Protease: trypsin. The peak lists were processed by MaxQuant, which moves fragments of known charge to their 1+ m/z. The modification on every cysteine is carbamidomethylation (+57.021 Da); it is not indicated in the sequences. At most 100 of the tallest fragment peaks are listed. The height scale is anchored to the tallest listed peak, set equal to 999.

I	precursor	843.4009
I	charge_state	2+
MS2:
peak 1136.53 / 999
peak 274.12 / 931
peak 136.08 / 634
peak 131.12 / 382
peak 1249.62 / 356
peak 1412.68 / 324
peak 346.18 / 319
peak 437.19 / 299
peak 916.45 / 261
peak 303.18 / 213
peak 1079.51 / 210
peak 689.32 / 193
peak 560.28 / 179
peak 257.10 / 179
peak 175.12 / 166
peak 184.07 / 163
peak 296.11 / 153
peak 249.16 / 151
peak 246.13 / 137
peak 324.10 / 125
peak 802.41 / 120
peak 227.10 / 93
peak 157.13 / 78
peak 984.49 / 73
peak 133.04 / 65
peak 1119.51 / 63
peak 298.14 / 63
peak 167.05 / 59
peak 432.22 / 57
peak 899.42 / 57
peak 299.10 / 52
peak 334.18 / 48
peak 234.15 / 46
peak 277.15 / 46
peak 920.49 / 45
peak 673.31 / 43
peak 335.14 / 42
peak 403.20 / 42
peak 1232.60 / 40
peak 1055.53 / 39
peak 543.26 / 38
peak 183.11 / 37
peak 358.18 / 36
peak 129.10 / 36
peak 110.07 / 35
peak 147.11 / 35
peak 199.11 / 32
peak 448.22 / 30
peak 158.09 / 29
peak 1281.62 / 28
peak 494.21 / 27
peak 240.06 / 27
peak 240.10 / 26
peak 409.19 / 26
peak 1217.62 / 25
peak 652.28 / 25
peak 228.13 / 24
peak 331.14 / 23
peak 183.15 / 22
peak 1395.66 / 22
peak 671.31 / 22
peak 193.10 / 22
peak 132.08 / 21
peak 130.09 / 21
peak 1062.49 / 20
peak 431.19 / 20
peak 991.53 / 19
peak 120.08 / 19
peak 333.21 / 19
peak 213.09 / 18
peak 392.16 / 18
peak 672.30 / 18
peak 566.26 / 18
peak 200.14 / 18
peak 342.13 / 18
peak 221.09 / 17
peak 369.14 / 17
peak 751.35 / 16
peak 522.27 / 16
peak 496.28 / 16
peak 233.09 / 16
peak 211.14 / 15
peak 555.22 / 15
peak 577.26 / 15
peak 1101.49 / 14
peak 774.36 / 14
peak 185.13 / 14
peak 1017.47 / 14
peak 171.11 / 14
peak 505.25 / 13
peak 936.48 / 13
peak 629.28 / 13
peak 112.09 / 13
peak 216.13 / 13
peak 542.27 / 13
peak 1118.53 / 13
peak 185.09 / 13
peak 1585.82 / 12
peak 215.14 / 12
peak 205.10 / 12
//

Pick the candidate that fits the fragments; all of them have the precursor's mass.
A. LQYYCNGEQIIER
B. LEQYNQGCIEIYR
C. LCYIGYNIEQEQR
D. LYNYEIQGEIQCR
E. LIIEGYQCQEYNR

(C)
For the b and y ions, the match counts are 2 for A, 1 for B, 13 for C, 2 for D and 1 for E.

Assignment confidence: confident, 99%
Assigned peaks: 112.09 R-NH3 immonium, 133.04 C(cam) immonium, 136.08 Y immonium, 158.09 y1-NH3, 171.11 internal-IG, 175.12 y1, 193.10 internal-GY-CO, 200.14 internal-NI-CO, 221.09 internal-GY, 228.13 internal-NI, 246.13 a2, 249.16 internal-YI-CO, 274.12 b2, 277.15 internal-YI, 296.11 internal-CY-CO, 303.18 y2, 324.10 internal-CY, 334.18 internal-YIG, 335.14 internal-GYN, 409.19 a3, 432.22 y3, 437.19 b3, 448.22 internal-IGYN, 494.21 internal-CYIG, 542.27 y4-H2O, 543.26 y4-NH3, 560.28 y4, 671.31 y5-H2O, 672.30 y5-NH3, 689.32 y5, 802.41 y6, 899.42 y7-NH3, 916.45 y7, 1062.49 y8-NH3, 1079.51 y8, 1118.53 y9-H2O, 1119.51 y9-NH3, 1136.53 y9, 1249.62 y10, 1395.66 y11-NH3, 1412.68 y11